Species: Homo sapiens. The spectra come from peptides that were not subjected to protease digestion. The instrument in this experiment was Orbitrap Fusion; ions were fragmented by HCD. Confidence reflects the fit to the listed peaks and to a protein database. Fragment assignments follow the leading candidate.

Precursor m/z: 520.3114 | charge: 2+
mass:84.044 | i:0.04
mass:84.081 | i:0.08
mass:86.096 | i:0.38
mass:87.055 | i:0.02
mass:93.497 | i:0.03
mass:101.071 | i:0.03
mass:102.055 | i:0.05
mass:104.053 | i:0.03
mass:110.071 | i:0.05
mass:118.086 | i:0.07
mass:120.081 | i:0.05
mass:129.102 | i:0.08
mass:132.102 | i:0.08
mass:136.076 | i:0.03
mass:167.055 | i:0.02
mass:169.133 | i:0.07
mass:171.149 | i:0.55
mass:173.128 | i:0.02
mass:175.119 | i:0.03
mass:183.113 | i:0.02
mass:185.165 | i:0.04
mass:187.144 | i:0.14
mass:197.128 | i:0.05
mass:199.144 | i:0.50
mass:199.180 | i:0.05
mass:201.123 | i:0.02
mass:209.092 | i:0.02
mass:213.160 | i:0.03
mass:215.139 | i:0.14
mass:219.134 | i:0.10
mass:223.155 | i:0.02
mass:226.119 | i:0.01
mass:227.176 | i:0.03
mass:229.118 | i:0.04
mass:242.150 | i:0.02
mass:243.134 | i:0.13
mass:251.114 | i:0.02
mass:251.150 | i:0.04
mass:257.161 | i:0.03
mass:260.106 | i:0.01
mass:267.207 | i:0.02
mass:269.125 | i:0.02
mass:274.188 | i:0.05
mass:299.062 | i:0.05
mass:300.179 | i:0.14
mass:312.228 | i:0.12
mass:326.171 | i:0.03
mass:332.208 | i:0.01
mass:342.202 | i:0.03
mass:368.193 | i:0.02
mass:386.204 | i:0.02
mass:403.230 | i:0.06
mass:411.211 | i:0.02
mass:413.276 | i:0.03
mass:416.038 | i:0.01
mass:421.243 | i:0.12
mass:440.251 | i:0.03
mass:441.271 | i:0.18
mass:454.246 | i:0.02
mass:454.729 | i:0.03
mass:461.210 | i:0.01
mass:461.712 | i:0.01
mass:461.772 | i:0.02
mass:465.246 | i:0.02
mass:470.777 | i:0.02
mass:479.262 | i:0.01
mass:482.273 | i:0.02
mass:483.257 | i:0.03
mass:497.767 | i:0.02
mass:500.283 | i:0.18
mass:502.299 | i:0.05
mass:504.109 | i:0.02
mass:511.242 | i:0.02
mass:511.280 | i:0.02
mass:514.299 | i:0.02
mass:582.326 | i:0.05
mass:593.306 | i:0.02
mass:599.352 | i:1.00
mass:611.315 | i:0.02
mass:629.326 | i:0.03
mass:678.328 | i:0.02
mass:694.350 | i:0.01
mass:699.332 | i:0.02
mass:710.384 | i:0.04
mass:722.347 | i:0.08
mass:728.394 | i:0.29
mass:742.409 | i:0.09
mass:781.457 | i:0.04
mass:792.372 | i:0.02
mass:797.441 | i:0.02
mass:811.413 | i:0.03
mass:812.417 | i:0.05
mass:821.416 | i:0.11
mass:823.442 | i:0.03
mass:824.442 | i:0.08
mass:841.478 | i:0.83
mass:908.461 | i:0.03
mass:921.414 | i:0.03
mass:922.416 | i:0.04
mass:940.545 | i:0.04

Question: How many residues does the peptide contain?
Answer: 9 residues long.

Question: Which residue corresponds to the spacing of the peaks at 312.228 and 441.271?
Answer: Gap: 129.043 | Match: glutamate (E) | Residue mass: 129.043

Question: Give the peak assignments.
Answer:
y5: 599.352
y7: 841.478
a2: 171.149
b2: 199.144
imm L/I: 86.096
y6: 728.394
b4: 441.271
y5(2+): 300.179
int(LE-28): 215.139
int(LE): 243.134
b3: 312.228
y7(2+): 421.243
int(PV-28): 169.133
y1: 118.086
y3: 403.230
y5-17: 582.326
y2: 274.188
int(PV): 197.128
imm E: 102.055
y4: 502.299
y8: 940.545
int(VL-28): 185.165
imm E-18: 84.044
int(VE): 229.118
y6-18: 710.384
int(VL): 213.160
int(EPV): 326.171
y2-17: 257.161
a4: 413.276
int(VLE): 342.202
b8(2+): 461.772
int(VE-28): 201.123
int(PVER): 482.273
y8(2+): 470.777
y3-17: 386.204

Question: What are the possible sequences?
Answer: VVLEPVERV
Assignment confidence: 99%

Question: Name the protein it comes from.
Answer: PAS domain-containing serine/threonine-protein kinase (PASK, Q96RG2), residues 230 to 238.

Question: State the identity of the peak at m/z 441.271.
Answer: The m/z 441.271 peak is b4, meaning the first 4 residues (VVLE), charge 1+.

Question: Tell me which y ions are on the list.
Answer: y1, y2, y3, y4, y5, y6, y7 and y8.